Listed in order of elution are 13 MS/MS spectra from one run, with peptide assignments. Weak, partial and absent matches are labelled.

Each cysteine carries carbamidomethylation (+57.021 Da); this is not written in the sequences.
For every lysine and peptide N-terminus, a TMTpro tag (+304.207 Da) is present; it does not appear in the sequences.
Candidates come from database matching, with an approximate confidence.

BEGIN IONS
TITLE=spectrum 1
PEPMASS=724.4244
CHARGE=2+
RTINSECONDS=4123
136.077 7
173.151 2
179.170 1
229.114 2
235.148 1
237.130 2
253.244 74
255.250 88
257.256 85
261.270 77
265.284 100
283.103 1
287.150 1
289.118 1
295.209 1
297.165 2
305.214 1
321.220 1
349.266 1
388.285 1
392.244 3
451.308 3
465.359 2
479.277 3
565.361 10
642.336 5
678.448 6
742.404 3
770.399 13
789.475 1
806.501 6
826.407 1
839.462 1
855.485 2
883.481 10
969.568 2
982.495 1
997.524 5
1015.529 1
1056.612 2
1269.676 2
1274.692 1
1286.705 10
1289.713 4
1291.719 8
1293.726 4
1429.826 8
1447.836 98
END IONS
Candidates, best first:
- SSYQINK [90%]
Mass error: +1.0 ppm; Backbone bonds with an ion: 6 of 6; Species: Cricetulus griseus
Interpreted peaks:
136.077 imm Y
305.214 tag ion
392.244 b1
479.277 b2
565.361 y2
642.336 b3
678.448 y3
742.404 a4
770.399 b4
789.475 y4-NH3
806.501 y4
855.485 a5
883.481 b5
969.568 y5
997.524 b6
1056.612 y6
1447.836 parent

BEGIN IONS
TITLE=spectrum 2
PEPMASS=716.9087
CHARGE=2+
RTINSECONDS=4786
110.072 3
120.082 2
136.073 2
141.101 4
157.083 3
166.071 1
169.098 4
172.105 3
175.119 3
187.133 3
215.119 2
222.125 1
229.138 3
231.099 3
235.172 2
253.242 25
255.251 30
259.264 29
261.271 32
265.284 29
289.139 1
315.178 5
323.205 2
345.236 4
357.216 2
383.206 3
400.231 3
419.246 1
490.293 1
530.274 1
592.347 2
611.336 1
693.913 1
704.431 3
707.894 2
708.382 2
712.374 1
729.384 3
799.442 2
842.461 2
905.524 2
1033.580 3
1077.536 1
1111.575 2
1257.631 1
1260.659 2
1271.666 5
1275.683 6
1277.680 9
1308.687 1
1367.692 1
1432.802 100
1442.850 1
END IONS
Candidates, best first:
- NATLSLEPAGR [70%]
- another sequence or form [30%]
Interpreted peaks:
175.119 y1
383.206 y4-NH3
400.231 y4
490.293 b2
704.431 b4
707.894 parent-H2O²⁺
708.382 parent-NH3²⁺
712.374 y7-NH3
729.384 y7
842.461 y8
1033.580 b7
1432.802 parent

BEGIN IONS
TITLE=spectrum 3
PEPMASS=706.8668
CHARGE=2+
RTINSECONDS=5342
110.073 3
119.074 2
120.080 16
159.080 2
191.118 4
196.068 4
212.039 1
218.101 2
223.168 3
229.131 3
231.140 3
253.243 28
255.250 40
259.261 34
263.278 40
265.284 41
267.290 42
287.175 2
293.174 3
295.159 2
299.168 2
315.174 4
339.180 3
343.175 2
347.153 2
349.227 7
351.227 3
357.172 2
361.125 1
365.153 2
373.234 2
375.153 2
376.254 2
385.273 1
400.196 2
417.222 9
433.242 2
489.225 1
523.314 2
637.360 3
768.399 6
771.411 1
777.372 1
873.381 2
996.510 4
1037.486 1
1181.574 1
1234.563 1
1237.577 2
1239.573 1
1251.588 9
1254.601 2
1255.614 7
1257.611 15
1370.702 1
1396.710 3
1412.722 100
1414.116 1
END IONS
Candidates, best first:
- AFNMIDQNR [45%]
- another sequence or form [55%]
Interpreted peaks:
120.080 imm F
376.254 b1
400.196 y3-NH3
417.222 y3
523.314 b2
637.360 b3
768.399 b4
873.381 y7-NH3
996.510 b6
1037.486 y8
1412.722 parent

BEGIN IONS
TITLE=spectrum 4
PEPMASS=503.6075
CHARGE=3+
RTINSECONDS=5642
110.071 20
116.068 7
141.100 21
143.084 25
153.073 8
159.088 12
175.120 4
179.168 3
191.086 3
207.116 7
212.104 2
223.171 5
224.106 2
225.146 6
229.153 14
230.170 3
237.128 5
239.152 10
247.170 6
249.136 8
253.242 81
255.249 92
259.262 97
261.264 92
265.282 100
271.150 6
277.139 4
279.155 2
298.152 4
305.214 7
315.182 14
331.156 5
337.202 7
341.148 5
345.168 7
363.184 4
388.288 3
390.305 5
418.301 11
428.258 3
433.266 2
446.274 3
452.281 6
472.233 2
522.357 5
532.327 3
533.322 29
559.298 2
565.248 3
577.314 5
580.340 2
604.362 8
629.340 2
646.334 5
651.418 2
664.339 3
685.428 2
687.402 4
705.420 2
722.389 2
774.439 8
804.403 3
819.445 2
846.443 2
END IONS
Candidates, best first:
- IDATSASMLAS(-18.01)R [30%]
- another sequence or form [70%]
Interpreted peaks:
175.120 y1
271.150 y5-H2O²⁺
298.152 y3-NH3
305.214 tag ion
315.182 y3
390.305 a1
418.301 b1
428.258 y4
533.322 b2
559.298 y5
604.362 b3
646.334 y6
687.402 b4-H2O
705.420 b4
774.439 b5-H2O
804.403 y8

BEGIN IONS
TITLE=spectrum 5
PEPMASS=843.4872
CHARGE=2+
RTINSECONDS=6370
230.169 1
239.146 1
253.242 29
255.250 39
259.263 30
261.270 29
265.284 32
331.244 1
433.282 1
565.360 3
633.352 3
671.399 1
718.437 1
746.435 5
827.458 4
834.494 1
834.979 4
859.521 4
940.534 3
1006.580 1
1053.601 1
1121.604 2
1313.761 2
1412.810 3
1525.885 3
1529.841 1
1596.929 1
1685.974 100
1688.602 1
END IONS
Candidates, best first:
- QEALIFDNK [85%]
- another sequence or form [15%]
Mass error: -2.8 ppm; Backbone bonds with an ion: 5 of 8
Interpreted peaks:
565.360 y2
633.352 b3
718.437 a4
746.435 b4
827.458 y4
834.494 parent-H2O²⁺
834.979 parent-NH3²⁺
859.521 b5
940.534 y5
1006.580 b6
1121.604 b7
1685.974 parent

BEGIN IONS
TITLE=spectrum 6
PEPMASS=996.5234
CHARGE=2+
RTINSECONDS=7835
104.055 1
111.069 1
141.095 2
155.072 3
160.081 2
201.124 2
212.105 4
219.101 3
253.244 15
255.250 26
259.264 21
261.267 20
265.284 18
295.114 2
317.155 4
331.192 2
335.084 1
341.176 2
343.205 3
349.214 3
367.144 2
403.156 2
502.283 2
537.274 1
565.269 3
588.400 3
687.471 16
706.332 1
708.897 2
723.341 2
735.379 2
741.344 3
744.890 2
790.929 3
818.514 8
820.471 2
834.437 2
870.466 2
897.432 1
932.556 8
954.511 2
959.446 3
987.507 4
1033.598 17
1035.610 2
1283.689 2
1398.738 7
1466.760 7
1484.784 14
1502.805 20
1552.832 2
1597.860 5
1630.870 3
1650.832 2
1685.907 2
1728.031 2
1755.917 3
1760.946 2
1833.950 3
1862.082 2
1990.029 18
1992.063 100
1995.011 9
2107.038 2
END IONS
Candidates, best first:
- GILVMNTPNGNSLSAAE [85%]
- another sequence or form [15%]
Mass error: +0.2 ppm; Backbone bonds with an ion: 7 of 16; Species: Cricetulus griseus
Interpreted peaks:
104.055 imm M
219.101 y2
588.400 b3
687.471 b4
818.514 b5
932.556 b6
959.446 y10
987.507 parent-H2O²⁺
1033.598 b7
1283.689 b10-H2O
1398.738 b11-NH3
1484.784 b12-H2O
1502.805 b12
1597.860 b13-H2O
1685.907 b14-NH3
1755.917 b15-H2O

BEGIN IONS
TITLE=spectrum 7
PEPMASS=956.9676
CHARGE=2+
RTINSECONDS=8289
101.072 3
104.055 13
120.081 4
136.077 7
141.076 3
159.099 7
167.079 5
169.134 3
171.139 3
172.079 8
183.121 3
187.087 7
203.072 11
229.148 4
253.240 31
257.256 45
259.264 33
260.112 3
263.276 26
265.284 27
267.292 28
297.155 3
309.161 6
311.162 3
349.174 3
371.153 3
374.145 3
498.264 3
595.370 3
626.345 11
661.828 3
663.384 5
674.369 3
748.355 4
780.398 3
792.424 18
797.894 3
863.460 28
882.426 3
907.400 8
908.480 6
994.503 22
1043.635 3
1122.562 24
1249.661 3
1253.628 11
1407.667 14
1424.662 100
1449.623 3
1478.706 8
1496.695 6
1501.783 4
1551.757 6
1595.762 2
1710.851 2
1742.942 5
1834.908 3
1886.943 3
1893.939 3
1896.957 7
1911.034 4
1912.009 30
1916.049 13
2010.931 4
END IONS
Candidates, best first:
- NLMEAMQMNGAVVSN [60%]
- another sequence or form [40%]
Interpreted peaks:
101.072 imm Q
104.055 imm M
663.384 b3
792.424 b4
863.460 b5
994.503 b6
1122.562 b7
1424.662 b10

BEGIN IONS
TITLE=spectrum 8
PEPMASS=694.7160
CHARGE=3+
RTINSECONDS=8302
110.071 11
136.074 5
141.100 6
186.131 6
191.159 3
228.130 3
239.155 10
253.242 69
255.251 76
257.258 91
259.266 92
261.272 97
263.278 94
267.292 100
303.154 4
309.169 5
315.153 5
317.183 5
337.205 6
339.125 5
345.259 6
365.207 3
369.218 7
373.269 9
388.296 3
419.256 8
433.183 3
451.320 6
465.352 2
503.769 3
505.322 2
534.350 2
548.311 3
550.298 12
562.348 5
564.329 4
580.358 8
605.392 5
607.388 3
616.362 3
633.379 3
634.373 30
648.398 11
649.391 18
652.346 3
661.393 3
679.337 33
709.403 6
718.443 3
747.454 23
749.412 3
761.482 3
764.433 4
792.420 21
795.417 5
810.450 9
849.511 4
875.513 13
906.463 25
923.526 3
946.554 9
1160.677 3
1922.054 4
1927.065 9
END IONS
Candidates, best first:
- NMELNVLDSLN(-17.03)TK [30%]
- another sequence or form [70%]
Interpreted peaks:
419.256 b1
451.320 y1
534.350 y2-H2O
550.298 b2
649.391 y3
679.337 b3
764.433 a4
792.420 b4
849.511 y5
906.463 b5

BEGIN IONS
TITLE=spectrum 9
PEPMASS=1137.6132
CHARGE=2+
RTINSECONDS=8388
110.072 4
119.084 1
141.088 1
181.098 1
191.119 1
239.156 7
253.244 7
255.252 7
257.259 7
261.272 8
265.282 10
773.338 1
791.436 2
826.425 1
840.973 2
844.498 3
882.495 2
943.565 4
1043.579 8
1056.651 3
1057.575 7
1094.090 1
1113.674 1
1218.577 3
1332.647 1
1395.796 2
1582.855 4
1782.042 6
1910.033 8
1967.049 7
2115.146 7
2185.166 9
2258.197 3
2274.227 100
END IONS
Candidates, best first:
- VVGFHVLGPNAGEVTQGFAA [99%]
Mass error: -0.5 ppm; Backbone bonds with an ion: 11 of 19
Interpreted peaks:
110.072 imm H
791.436 b13²⁺
840.973 b14²⁺
844.498 b5
882.495 b15-H2O²⁺
943.565 b6
1056.651 b7
1057.575 b18²⁺
1113.674 b8
1218.577 y13
1395.796 b11
1910.033 b16
1967.049 b17
2185.166 b19
2274.227 parent

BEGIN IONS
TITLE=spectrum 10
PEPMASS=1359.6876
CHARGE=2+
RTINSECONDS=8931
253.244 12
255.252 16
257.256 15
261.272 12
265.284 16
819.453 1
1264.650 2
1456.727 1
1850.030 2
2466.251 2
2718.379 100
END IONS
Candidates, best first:
- SGDAAIVDMVPGKPMCVESF [60%]
- another sequence or form [40%]
Interpreted peaks:
819.453 b6
1850.030 b13
2466.251 b18
2718.379 parent

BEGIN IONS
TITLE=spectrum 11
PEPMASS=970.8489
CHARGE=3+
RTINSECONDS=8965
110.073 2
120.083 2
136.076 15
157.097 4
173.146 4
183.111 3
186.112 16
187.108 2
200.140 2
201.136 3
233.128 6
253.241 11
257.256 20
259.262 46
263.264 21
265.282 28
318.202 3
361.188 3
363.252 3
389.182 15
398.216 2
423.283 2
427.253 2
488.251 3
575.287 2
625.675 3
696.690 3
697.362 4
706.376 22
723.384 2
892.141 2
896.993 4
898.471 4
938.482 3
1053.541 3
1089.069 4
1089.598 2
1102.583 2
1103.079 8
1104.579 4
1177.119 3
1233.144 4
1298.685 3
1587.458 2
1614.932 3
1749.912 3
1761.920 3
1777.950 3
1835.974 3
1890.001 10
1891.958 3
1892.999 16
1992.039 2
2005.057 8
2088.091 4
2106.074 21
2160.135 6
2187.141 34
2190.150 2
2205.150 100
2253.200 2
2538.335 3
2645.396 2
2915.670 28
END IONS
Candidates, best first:
- EM(+15.99)DVQYGKKGGSPEGSQNA [35%]
- another sequence or form [65%]
Interpreted peaks:
136.076 imm Y

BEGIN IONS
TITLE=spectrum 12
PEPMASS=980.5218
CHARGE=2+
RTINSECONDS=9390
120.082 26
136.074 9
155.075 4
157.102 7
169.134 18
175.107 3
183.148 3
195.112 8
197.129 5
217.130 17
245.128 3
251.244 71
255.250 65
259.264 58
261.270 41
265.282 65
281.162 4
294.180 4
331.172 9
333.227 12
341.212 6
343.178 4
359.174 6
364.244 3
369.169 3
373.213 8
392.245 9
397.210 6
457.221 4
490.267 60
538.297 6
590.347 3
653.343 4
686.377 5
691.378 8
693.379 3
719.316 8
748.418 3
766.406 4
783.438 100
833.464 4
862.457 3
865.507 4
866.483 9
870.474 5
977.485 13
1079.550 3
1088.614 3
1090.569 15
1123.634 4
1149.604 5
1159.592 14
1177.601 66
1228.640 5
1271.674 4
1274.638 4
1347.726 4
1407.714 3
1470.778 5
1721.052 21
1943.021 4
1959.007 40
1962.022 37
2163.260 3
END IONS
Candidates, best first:
- SPTTGNDLSPPVPFNL [99%]
Mass error: +0.8 ppm; Backbone bonds with an ion: 9 of 15
Interpreted peaks:
120.082 imm F
294.180 internal PPV
359.174 internal PFN
392.245 b1
490.267 y4
590.347 b3
686.377 y6
748.418 b5
766.406 y7-NH3
783.438 y7
862.457 b6
870.474 y8
977.485 b7
1090.569 b8
1149.604 a9
1159.592 b9-H2O
1177.601 b9
1274.638 b10
1470.778 b12

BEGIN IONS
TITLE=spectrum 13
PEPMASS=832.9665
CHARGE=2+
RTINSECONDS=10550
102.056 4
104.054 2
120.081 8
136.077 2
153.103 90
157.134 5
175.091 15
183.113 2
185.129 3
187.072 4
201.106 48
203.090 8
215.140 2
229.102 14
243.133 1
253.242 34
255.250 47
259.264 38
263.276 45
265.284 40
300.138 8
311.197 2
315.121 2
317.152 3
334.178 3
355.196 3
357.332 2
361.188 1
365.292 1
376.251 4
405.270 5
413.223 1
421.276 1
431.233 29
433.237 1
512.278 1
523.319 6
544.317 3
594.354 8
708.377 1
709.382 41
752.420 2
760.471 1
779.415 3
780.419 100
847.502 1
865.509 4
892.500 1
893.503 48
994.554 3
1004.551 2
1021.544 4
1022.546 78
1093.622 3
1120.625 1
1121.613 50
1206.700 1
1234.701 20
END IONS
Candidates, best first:
- AFADALEVIPMAL [99%]
Mass error: +0.3 ppm; Backbone bonds with an ion: 10 of 12; Species: Cricetulus griseus
Interpreted peaks:
102.056 imm E
104.054 imm M
120.081 imm F
185.129 y2-H2O
187.072 internal AD
201.106 internal PM-CO
215.140 internal LE-CO
229.102 internal PM
243.133 internal LE
300.138 internal PMA
334.178 y3
376.251 b1
413.223 y4-H2O
431.233 y4
523.319 b2
544.317 y5
594.354 b3
709.382 b4
752.420 a5
780.419 b5
865.509 a6
893.503 b6
994.554 a7
1022.546 b7
1093.622 a8
1121.613 b8
1206.700 a9
1234.701 b9

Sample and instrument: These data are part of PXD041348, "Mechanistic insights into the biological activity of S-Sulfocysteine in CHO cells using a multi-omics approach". The sample under study is from Cricetulus griseus. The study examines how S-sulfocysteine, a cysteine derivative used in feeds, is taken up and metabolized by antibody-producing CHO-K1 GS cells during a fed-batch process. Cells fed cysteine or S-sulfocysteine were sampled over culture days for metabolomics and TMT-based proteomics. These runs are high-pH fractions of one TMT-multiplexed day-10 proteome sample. Recorded for this sample: run type: fraction series; strain: CHO-K1 GS; material: cells; extract: tryptic peptides, high pH reversed-phase fraction; fraction: fraction 3. The enzyme used for digestion was trypsin. Analysis was carried out on timsTOF Pro.